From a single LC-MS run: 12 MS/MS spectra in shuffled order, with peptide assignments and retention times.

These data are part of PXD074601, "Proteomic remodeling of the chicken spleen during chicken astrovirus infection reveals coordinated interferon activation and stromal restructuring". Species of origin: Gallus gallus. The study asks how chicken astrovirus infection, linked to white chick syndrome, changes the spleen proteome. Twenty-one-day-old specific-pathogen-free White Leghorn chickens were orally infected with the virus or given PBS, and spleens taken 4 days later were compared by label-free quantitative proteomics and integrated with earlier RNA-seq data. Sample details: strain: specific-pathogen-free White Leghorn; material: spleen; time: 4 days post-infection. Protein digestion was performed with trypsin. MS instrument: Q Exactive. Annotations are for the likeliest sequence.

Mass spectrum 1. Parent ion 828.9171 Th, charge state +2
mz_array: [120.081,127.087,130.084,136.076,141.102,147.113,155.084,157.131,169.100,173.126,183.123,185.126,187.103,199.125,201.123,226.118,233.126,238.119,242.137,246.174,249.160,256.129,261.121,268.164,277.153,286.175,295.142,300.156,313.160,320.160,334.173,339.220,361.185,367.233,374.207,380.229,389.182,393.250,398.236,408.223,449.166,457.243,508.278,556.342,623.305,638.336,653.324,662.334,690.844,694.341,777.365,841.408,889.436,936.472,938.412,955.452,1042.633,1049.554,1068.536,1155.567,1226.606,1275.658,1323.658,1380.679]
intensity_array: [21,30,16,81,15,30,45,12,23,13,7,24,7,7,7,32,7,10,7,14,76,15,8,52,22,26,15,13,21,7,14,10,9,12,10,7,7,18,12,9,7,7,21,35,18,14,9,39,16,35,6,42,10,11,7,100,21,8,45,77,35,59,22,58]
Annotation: {"147.113": "y1", "393.250": "y3", "508.278": "y4", "623.305": "y5", "694.341": "y6", "841.408": "y7", "955.452": "y8", "1068.536": "y9", "1155.567": "y10", "1226.606": "y11", "1323.658": "y12", "662.334": "y12^2", "1380.679": "y13", "690.844": "y13^2", "277.153": "b2", "334.173": "b3", "130.084": "y1-NH3", "653.324": "y12-H2O^2", "249.160": "a2", "201.123": "internal-SI", "226.118": "internal-GPA", "238.119": "internal-PAS-H2O", "256.129": "internal-PAS", "389.182": "internal-YGPA", "449.166": "internal-FADD", "120.081": "imm(F)", "136.076": "imm(Y)"}
Best match: LYGPASINFADDFVK (confidence 0.99)
Elution time: 131.8 minutes

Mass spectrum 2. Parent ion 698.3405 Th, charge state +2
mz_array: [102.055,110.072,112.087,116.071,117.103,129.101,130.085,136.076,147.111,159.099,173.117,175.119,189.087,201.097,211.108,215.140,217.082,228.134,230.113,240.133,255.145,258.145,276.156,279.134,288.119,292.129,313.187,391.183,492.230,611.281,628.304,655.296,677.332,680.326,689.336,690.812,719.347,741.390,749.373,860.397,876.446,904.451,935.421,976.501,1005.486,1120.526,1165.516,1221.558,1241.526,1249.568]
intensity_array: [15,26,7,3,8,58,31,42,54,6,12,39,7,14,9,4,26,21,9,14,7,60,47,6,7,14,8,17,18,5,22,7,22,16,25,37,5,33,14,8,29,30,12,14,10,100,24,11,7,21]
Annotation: {"147.111": "y1", "276.156": "y2", "391.183": "y3", "492.230": "y4", "655.296": "y5", "228.134": "b2", "628.304": "b5", "741.390": "b6", "904.451": "b7", "1120.526": "b9", "1249.568": "b10", "129.101": "y1-H2O", "130.085": "y1-NH3", "258.145": "y2-H2O", "211.108": "b2-NH3", "611.281": "b5-NH3", "689.336": "precursor-H2O^2", "189.087": "internal-TD-CO", "217.082": "internal-TD", "102.055": "imm(E)", "112.087": "imm(R-NH3)", "136.076": "imm(Y)"}
Best match: LNRDELYTDEK (confidence 0.99)
Elution time: 37.4 minutes

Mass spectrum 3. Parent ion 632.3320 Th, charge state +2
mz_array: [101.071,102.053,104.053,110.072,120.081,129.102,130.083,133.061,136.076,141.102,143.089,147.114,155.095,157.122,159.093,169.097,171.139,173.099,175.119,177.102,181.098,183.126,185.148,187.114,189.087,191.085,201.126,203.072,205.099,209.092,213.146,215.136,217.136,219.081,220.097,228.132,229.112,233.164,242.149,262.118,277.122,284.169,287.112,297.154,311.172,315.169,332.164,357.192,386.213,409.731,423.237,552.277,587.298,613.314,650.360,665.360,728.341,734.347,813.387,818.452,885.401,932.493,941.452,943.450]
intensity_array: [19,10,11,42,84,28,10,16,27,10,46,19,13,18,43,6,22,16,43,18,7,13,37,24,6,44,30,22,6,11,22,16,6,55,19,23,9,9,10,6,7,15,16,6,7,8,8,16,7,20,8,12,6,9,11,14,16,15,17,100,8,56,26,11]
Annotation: {"175.119": "y1", "423.237": "y3", "650.360": "y5", "818.452": "y7", "409.731": "y7^2", "932.493": "y8", "219.081": "b2", "332.164": "b3", "728.341": "b7", "191.085": "a2", "104.053": "imm(M)", "120.081": "imm(F)"}
Best match: SMINPANITFR (confidence 0.99)
Elution time: 101.9 minutes

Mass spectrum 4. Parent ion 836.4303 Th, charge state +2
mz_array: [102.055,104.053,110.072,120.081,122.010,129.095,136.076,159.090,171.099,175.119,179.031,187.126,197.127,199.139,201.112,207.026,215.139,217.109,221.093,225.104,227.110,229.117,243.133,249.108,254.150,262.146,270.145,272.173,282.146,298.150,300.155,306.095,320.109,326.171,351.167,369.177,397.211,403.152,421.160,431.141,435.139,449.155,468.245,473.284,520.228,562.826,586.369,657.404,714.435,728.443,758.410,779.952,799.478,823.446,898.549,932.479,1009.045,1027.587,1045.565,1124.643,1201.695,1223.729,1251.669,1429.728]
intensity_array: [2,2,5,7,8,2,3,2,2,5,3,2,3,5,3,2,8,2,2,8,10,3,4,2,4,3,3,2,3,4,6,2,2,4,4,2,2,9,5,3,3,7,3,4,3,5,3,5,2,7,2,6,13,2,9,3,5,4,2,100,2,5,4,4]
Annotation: {"175.119": "y1", "473.284": "y5", "586.369": "y6", "657.404": "y7", "728.443": "y8", "799.478": "y9", "898.549": "y10", "1027.587": "y11", "1124.643": "y12", "562.826": "y12^2", "1429.728": "y15", "243.133": "b2", "300.155": "b3", "449.155": "b4", "282.146": "b3-H2O", "431.141": "b4-H2O", "102.055": "a1", "215.139": "a2", "421.160": "a4", "179.031": "internal-GC(+45.99)-CO", "197.127": "internal-VP", "207.026": "internal-GC(+45.99)", "229.117": "internal-EV", "306.095": "internal-GC(+45.99)V", "320.109": "internal-LGC(+45.99)", "326.171": "internal-VPE", "397.211": "internal-PEVA", "468.245": "internal-PEVAA"}
Best match: ELGC(+45.99)VPEVAAALGAVAR (confidence 0.99)
Elution time: 161.6 minutes

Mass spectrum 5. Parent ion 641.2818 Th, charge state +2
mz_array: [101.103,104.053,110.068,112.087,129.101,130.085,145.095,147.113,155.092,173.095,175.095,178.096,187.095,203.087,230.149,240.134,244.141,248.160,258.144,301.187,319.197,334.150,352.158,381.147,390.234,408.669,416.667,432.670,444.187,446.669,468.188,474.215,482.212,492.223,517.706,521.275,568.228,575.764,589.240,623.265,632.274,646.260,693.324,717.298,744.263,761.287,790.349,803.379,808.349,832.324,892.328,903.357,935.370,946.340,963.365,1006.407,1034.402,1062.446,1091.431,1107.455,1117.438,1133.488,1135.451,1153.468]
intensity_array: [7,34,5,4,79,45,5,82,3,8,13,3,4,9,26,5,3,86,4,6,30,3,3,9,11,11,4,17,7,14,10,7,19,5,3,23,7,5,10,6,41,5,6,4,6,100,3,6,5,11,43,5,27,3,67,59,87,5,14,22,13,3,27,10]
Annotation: {"147.113": "y1", "248.160": "y2", "319.197": "y3", "390.234": "y4", "521.275": "y5", "693.324": "y7", "808.349": "y8", "575.764": "y11^2", "203.087": "b2", "474.215": "b4", "589.240": "b5", "646.260": "b6", "761.287": "b7", "381.147": "b7^2", "892.328": "b8", "446.669": "b8^2", "963.365": "b9", "1034.402": "b10", "517.706": "b10^2", "1135.451": "b11", "568.228": "b11^2", "129.101": "y1-H2O", "130.085": "y1-NH3", "230.149": "y2-H2O", "301.187": "y3-H2O", "1062.446": "y10-NH3", "1133.488": "y11-NH3", "744.263": "b7-NH3", "946.340": "b9-NH3", "1117.438": "b11-H2O", "935.370": "a9", "1006.407": "a10", "1107.455": "a11", "632.274": "precursor-H2O^2", "104.053": "imm(M)", "112.087": "imm(R-NH3)"}
Best match: MADRDGDMAATK (confidence 0.99)
Elution time: 20.9 minutes

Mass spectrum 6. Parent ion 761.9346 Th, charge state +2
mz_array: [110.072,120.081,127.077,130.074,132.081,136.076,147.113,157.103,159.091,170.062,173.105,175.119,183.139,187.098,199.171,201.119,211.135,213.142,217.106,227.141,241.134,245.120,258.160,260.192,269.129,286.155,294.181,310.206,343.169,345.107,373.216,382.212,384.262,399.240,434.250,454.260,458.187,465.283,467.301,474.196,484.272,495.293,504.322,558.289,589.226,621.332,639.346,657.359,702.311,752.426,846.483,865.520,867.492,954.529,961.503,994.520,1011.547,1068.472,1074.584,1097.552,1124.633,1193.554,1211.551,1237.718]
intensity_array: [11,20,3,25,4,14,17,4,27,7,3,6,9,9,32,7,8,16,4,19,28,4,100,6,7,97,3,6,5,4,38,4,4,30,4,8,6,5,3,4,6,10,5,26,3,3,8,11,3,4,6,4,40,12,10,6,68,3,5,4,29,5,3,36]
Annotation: {"147.113": "y1", "558.289": "y5", "657.359": "y6", "867.492": "y8", "434.250": "y8^2", "954.529": "y9", "1011.547": "y10", "1124.633": "y11", "1237.718": "y12", "286.155": "b2", "399.240": "b3", "639.346": "y6-H2O", "752.426": "y7-H2O", "994.520": "y10-NH3", "258.160": "a2", "382.212": "internal-VGQP", "495.293": "internal-PLVGQ", "159.091": "imm(W)"}
Best match: WVLIGSPLVGQPEK (confidence 0.99)
Elution time: 124.3 minutes

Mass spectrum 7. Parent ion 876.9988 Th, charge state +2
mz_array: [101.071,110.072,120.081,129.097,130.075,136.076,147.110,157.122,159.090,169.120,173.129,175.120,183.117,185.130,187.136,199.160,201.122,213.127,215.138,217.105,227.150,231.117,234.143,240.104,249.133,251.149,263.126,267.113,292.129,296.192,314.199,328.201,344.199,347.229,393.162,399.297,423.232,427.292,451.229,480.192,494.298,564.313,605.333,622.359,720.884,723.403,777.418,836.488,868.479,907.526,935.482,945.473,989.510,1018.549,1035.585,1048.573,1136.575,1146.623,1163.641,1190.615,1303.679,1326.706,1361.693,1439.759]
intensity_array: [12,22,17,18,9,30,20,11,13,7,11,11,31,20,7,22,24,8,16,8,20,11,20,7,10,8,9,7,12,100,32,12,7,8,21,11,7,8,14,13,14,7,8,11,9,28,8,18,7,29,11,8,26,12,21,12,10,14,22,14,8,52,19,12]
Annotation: {"147.110": "y1", "234.143": "y2", "347.229": "y3", "494.298": "y4", "622.359": "y5", "723.403": "y6", "836.488": "y7", "907.526": "y8", "1035.585": "y9", "1163.641": "y10", "1326.706": "y11", "201.122": "b2", "427.292": "b4", "605.333": "y5-NH3", "1018.549": "y9-NH3", "1146.623": "y10-NH3", "173.129": "a2", "399.297": "a4", "868.479": "precursor-NH3^2", "185.130": "internal-AL", "215.138": "internal-TL", "292.129": "internal-YQ", "101.071": "imm(Q)", "120.081": "imm(F)", "136.076": "imm(Y)"}
Best match: VTLIYQQALTQFLSK (confidence 0.99)
Elution time: 154.4 minutes

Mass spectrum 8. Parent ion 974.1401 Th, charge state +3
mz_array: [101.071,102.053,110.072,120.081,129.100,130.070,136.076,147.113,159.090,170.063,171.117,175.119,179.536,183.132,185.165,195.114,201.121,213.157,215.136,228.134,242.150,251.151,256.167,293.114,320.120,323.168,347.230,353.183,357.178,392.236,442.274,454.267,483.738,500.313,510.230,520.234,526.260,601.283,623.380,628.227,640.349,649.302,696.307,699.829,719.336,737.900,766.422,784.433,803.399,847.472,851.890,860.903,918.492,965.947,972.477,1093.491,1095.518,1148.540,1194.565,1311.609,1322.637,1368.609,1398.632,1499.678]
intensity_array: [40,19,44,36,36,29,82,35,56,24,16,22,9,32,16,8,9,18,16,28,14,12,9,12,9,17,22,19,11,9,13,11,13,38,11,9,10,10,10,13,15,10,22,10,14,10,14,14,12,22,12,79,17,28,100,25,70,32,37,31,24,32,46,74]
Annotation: {"147.113": "y1", "347.230": "y3", "623.380": "y5", "847.472": "y7", "918.492": "y8", "1148.540": "y10", "1311.609": "y11", "1398.632": "y12", "699.829": "y12^2", "1499.678": "y13", "640.349": "b6", "803.399": "b7", "1095.518": "b9", "1194.565": "b10", "1322.637": "b11", "129.100": "y1-H2O", "185.165": "internal-VL-CO", "201.121": "internal-VT", "213.157": "internal-VL", "228.134": "internal-VQ", "251.151": "internal-HL", "293.114": "internal-YE", "357.178": "internal-EVQ", "454.267": "internal-PGSVL", "101.071": "imm(Q)", "110.072": "imm(H)", "136.076": "imm(Y)", "159.090": "imm(W)"}
Best match: WPGSVLYYEVQVTSYDDASHLYTVK (confidence 0.99)
Elution time: 149.5 minutes

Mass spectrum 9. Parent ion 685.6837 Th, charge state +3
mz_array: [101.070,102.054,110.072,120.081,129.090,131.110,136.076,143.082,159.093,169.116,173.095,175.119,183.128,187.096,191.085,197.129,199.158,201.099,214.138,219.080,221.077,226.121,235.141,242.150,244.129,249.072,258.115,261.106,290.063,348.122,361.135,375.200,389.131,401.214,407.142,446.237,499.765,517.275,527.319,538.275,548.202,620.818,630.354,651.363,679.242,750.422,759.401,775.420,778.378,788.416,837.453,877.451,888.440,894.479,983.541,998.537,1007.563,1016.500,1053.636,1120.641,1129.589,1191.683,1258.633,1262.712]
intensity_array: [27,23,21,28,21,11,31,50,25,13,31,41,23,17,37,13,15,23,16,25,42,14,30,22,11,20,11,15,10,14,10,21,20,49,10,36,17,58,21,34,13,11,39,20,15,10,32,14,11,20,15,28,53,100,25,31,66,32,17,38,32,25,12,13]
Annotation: {"175.119": "y1", "401.214": "y3", "538.275": "y4", "651.363": "y5", "750.422": "y6", "837.453": "y7", "894.479": "y8", "1007.563": "y9", "1120.641": "y10", "1191.683": "y11", "1262.712": "y12", "775.420": "y15^2", "249.072": "b2", "407.142": "b4", "877.451": "y8-NH3", "389.131": "b4-H2O", "221.077": "a2", "244.129": "internal-TAA", "102.054": "imm(E)", "110.072": "imm(H)"}
Best match: VC(+45.99)GTVGETAALLGSVLHPER (confidence 0.99)
Elution time: 149.6 minutes

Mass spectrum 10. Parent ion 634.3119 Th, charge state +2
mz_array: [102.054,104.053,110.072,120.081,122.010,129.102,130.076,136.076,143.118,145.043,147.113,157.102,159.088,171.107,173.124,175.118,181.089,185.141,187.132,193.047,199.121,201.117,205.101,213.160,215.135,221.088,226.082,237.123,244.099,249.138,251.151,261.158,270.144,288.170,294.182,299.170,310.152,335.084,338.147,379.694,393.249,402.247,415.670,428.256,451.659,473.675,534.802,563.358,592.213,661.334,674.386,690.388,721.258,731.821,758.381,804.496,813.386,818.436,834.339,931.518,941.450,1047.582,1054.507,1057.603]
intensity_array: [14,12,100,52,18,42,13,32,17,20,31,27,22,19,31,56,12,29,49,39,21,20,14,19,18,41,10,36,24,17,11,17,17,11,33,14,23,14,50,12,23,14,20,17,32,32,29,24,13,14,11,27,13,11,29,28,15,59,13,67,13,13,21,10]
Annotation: {"147.113": "y1", "294.182": "y2", "393.249": "y3", "563.358": "y5", "804.496": "y7", "1047.582": "y9", "335.084": "b3", "129.102": "y1-H2O", "674.386": "y6-NH3", "122.010": "a1", "193.047": "a2", "102.054": "imm(E)", "120.081": "imm(F)"}
Best match: C(+45.99)ANELQGIVFK (confidence 0.99)
Elution time: 105.5 minutes

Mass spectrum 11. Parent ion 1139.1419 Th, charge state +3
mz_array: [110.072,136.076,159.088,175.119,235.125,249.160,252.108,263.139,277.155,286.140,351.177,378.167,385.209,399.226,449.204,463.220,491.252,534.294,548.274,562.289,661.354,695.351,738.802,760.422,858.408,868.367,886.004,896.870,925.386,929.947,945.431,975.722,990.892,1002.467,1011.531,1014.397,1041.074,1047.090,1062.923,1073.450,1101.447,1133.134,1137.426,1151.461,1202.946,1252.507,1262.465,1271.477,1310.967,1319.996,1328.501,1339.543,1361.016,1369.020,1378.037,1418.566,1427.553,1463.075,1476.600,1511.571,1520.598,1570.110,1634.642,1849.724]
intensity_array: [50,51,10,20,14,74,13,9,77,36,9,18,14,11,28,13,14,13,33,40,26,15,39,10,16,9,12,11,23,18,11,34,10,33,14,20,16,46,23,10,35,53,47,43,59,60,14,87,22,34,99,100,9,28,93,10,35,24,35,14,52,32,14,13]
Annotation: {"175.119": "y1", "548.274": "y5", "695.351": "y6", "858.408": "y7", "945.431": "y8", "1002.467": "y9", "1151.461": "y10", "1252.507": "y11", "1339.543": "y12", "1476.600": "y13", "738.802": "y13^2", "1634.642": "y15", "868.367": "y16^2", "896.870": "y17^2", "1849.724": "y18", "925.386": "y18^2", "990.892": "y19^2", "1062.923": "y21^2", "1137.426": "y22^2", "1202.946": "y23^2", "1271.477": "y24^2", "1328.501": "y25^2", "1378.037": "y26^2", "1427.553": "y27^2", "1463.075": "y28^2", "1520.598": "y29^2", "1570.110": "y30^2", "1047.090": "y30^3", "1101.447": "y31^3", "277.155": "b2", "491.252": "b4", "562.289": "b5", "661.354": "b6", "760.422": "b7", "1011.531": "b9", "1361.016": "b26^2", "1262.465": "y24-H2O^2", "1319.996": "y25-NH3^2", "1369.020": "y26-H2O^2", "1511.571": "y29-H2O^2", "1418.566": "b13-NH3", "1073.450": "b21-H2O^2", "249.160": "a2", "534.294": "a5", "1133.134": "precursor-H2O^3", "252.108": "internal-NH", "263.139": "internal-YV", "286.140": "internal-VDA", "351.177": "internal-VNH", "378.167": "internal-YVD", "385.209": "internal-VDAV", "449.204": "internal-YVDA", "110.072": "imm(H)", "136.076": "imm(Y)"}
Best match: IYVDAVVNHMC(+45.99)GSMGGTGTHSTC(+45.99)GSYFNTGTR (confidence 0.99)
Elution time: 139.2 minutes

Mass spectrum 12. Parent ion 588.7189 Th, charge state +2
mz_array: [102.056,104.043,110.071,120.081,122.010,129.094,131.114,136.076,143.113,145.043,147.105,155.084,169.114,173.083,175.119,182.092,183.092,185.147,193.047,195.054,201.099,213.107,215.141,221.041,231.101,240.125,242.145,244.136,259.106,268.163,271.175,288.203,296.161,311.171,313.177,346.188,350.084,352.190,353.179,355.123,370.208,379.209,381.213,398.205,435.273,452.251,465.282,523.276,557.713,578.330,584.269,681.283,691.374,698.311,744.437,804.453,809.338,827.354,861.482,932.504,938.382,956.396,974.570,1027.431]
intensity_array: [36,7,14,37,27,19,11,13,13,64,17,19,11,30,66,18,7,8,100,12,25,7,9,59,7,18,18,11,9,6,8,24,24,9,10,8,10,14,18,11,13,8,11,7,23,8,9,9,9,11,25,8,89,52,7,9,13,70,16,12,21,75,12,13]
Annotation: {"175.119": "y1", "288.203": "y2", "435.273": "y3", "584.269": "y4", "698.311": "y5", "827.354": "y6", "956.396": "y7", "1027.431": "y8", "221.041": "b2", "350.084": "b3", "271.175": "y2-NH3", "681.283": "y5-NH3", "809.338": "y6-H2O", "938.382": "y7-H2O", "122.010": "a1", "193.047": "a2", "102.056": "imm(E)", "120.081": "imm(F)"}
Best match: C(+45.99)AEENC(+45.99)FIR (confidence 0.99)
Likely co-fragmented peptide: QALGIPAAASFK (2+), giving b4 370.208, y3 381.213, y4 452.251, y7 691.374, y9 861.482, y10 974.570
Elution time: 88.2 minutes